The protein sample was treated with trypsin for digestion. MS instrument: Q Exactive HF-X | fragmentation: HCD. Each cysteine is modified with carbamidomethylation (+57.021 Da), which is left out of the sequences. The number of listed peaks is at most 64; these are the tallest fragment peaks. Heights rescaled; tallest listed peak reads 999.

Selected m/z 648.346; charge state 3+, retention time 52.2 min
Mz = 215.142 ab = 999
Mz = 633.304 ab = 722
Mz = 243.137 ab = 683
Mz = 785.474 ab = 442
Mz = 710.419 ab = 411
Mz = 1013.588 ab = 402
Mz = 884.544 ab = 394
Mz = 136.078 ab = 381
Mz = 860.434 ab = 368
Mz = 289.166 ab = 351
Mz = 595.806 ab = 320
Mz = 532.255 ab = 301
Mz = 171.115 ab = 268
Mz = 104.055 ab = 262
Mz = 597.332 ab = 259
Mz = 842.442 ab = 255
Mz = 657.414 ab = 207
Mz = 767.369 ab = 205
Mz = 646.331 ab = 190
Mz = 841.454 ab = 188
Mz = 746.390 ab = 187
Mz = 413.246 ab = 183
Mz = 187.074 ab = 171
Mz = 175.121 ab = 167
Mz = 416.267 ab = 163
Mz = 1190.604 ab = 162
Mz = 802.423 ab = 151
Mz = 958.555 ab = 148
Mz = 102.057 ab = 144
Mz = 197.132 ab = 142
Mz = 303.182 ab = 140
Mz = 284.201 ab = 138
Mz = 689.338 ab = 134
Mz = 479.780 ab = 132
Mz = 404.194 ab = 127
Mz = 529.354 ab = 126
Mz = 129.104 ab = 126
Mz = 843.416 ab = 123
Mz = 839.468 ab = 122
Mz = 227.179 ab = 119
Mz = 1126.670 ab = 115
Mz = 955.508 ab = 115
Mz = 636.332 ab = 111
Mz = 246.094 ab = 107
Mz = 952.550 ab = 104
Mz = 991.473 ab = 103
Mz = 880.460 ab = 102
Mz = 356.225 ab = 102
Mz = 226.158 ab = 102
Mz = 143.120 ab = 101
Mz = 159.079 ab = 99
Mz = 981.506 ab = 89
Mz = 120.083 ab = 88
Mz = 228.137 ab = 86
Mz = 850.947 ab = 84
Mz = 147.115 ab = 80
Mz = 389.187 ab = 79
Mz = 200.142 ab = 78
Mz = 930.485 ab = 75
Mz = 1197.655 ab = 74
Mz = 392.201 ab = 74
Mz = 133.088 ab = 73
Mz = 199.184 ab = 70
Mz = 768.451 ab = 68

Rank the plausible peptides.
EIPKELEIMNLTQDNR, probability 0.99

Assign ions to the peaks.
215.14 -> a2, 633.30 -> y5, 243.14 -> b2, 710.42 -> b6, 860.43 -> y7, 289.17 -> y2, 532.26 -> y4, 104.06 -> immonium M, 597.33 -> b5, 746.39 -> y6, 175.12 -> y1, 802.42 -> y13²⁺, 102.06 -> a1, 404.19 -> y3, 839.47 -> b7, 246.09 -> internal MN, 952.55 -> b8, 991.47 -> y8, 356.23 -> internal LEI, 226.16 -> internal PK, 228.14 -> internal NL, 850.95 -> y14²⁺, 200.14 -> internal NL-CO
Further peaks fit a co-eluting peptide: VAIEVQQILQR, 2+, precursor 648.90. Ions: 171.12 -> b2, 284.20 -> b3, 303.18 -> y2, 413.25 -> b4, 416.27 -> y3, 529.35 -> y4, 657.41 -> y5, 785.47 -> y6, 884.54 -> y7, 1013.59 -> y8, 1126.67 -> y9